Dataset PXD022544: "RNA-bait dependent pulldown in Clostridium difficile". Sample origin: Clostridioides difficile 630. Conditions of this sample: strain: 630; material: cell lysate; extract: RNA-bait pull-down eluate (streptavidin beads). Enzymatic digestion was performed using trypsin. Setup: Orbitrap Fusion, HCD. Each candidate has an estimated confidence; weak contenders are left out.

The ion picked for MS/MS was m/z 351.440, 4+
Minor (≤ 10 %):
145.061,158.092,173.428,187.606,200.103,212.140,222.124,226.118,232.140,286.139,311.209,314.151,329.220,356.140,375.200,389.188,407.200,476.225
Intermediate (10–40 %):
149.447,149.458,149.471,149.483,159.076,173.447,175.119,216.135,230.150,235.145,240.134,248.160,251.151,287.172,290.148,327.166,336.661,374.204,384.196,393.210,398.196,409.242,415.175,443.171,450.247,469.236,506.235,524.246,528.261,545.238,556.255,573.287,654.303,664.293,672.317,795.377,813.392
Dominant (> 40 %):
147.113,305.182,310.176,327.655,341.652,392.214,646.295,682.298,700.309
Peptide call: EKSSMHLVVSGTK (prob. 0.99)
Bonds covered: 6 of 12; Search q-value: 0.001; Organism: Clostridioides difficile; Neutral mass: 1401.731 Da; Order taken from the database: E1-H6
Fragment matches: int(SG) 145.061 | y1 147.113 | int(GT) 159.076 | y4-H2O++ 187.606 | int(KS) 216.135 | a2 230.150 | b2-H2O 240.134 | y2 248.160 | int(HL) 251.151 | y3-H2O 287.172 | y3 305.182 | b3-H2O 327.166 | b6-H2O++ 341.652 | int(SMH) 356.140 | y4-H2O 374.204 | y4 392.214 | b7-H2O++ 398.196 | b7++ 407.200 | int(SSMH) 443.171 | b5-H2O 545.238 | a6 672.317 | b6-H2O 682.298 | b6 700.309 | b7-H2O 795.377 | b7 813.392